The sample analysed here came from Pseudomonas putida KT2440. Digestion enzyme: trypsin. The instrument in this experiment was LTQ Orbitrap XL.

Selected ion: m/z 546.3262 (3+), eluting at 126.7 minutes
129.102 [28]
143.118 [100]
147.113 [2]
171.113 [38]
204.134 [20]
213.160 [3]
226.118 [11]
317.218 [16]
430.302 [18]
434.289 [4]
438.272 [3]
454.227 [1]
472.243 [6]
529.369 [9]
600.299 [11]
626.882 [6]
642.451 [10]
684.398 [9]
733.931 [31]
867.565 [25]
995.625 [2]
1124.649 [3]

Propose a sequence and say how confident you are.
AVVDKEQPQLVILGK - 0.99

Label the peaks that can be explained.
129.102 y1-18, 143.118 a2, 147.113 y1, 171.113 b2, 204.134 y2, 213.160 internal LV, 226.118 internal QP, 317.218 y3, 430.302 y4, 434.289 y8^2, 438.272 internal PQLV, 472.243 internal VDKE, 529.369 y5, 626.882 y11^2, 642.451 y6, 684.398 y12^2, 733.931 y13^2, 867.565 y8, 995.625 y9

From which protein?
Electron transfer flavoprotein subunit beta (etfB, Q88F96), residues 103 to 117.